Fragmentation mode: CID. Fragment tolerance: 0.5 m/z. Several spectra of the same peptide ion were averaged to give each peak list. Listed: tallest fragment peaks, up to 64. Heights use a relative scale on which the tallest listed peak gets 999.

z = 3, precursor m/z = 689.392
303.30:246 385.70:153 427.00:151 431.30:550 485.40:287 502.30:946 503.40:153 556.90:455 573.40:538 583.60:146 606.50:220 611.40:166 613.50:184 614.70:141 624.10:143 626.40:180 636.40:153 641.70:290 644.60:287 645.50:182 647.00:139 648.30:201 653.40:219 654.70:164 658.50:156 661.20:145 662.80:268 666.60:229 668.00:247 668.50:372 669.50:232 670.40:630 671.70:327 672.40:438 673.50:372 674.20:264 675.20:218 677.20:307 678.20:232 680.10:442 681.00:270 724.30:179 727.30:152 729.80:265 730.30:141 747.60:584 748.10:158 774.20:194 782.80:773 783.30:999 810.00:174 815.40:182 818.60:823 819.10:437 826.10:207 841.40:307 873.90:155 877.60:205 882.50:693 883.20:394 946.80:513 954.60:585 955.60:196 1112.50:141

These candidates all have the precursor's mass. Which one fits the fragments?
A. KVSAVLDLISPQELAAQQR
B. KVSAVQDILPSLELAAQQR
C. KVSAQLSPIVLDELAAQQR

Final answer: B, KVSAVQDILPSLELAAQQR. Series b and y, matched ions: 15 for A, 19 for B and 13 for C.

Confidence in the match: 0.99
Assigned peaks: 783.30: b15^2 | 502.30: y4 | 818.60: b16^2 | 882.50: b17^2 | 954.60: b9 | 747.60: b14^2 | 431.30: y3 | 573.40: y5 | 946.80: b18^2 | 556.90: y10^2 | 668.50: y6-H2O | 841.40: y15^2 or b8 | 485.40: b5 | 303.30: y2 | 955.60: b9+i | 774.20: b15-H2O^2 | 613.50: y11^2 or b6 | 815.40: y7 | 626.40: b12^2 | 503.40: y4+i | 727.30: y13^2 | 1112.50: y10